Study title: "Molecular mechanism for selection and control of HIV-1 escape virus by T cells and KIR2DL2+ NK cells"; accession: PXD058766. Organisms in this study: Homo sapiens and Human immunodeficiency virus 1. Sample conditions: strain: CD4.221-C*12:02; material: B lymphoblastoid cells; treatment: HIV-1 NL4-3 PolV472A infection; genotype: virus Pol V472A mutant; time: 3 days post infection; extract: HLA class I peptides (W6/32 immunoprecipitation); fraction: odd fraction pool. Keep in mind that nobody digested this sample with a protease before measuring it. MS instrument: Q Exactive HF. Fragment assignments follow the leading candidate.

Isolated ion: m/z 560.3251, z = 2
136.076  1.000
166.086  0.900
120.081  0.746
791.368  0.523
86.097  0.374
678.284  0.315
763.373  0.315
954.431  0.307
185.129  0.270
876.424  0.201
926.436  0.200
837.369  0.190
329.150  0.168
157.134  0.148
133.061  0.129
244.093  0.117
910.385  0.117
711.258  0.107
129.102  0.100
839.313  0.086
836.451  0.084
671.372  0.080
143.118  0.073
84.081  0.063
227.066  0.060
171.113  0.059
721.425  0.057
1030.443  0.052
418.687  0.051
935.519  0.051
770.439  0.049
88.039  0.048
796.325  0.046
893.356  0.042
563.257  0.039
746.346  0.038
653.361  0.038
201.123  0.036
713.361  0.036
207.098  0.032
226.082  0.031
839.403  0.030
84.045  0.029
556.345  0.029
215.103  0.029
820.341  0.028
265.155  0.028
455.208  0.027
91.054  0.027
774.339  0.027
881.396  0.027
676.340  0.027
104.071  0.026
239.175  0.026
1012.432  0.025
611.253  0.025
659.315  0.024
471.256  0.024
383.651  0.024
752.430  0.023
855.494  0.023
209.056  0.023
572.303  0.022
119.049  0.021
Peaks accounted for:
166.09: y1
265.16: y2
721.43: y7
836.45: y8
935.52: y9
185.13: b2
855.49: b9
157.13: a2
84.08: K-NH3 immonium
86.10: L/I immonium
88.04: D immonium
120.08: F immonium
Leading candidate: LAVDGGKLTVF
Certainty: 99%
Modified residues: none
Chemical formula: C52H86N12O15
Theoretical neutral mass: 1118.6336 Da
Error: +1.9 ppm
Intensity explained: 35%
Bonds covered: 5 of 10
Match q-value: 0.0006
Precursor neutral mass: 1118.636 Da
Residues the ladder does not order: L1-A2, G5-T9